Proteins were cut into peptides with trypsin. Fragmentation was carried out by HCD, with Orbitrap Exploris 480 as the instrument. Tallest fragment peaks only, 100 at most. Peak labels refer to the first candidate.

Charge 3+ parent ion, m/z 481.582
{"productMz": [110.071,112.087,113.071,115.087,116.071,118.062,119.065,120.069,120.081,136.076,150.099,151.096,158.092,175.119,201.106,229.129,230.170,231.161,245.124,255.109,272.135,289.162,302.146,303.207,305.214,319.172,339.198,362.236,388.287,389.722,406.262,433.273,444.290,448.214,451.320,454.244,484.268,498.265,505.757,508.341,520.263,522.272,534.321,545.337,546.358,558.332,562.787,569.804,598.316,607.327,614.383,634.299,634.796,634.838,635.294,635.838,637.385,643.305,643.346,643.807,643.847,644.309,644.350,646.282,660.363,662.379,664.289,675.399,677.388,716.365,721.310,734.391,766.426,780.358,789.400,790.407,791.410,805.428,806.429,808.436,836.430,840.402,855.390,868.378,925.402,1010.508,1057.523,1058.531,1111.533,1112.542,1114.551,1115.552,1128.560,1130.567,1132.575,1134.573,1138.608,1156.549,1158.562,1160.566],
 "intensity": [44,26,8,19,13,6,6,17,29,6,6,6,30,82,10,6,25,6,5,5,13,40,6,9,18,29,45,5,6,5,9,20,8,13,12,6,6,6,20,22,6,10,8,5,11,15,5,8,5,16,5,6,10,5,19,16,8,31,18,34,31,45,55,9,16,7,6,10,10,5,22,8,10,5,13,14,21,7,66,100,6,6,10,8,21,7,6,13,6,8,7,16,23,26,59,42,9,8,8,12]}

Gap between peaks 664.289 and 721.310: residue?
They sit 57.021 apart, and that matches glycine (G) (residue mass 57.021).

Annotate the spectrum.
y1	175.119
y3	319.172
y4	448.214
y6	664.289
y7	721.310
y8	868.378
y9	925.402
b1	362.236
b7 2+	498.265
b8 2+	562.787
y1-NH3	158.092
y2-NH3	245.124
y3-NH3	302.146
y6-H2O	646.282
b3-NH3	558.332
imm(R-NH3)	112.087
imm(F)	120.081
tag ion	305.214

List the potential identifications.
(tmtpro)-GRGFGSEEGSR
Reliability: confident
Other contenders: none close